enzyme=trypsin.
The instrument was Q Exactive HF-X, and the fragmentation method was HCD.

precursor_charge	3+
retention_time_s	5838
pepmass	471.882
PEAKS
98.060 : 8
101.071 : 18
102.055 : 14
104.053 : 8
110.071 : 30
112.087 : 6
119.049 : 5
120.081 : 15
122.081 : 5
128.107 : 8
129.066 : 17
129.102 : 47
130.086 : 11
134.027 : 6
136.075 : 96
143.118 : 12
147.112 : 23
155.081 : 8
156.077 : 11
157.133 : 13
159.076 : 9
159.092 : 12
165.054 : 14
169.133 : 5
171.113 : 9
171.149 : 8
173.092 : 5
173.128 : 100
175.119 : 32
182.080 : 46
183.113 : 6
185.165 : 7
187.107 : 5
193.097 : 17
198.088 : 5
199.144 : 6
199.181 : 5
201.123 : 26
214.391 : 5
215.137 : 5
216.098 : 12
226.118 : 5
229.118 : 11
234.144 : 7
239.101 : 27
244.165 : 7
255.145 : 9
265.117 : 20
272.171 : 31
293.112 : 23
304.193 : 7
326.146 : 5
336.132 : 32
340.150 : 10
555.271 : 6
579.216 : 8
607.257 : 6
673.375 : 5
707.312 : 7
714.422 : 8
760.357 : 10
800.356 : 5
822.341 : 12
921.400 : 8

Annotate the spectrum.
immonium Q	101.071
immonium E	102.055
immonium R-NH3	112.087
immonium Y	136.075
a2+	173.128
y1+	175.119
b2-H2O+	183.113
b2+	201.123
y2+	336.132
y4+	579.216
y9++	607.257
b6+	707.312
y6+	822.341
y7+	921.400

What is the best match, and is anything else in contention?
{"SIYEVDKQDC(cm)R": 0.99}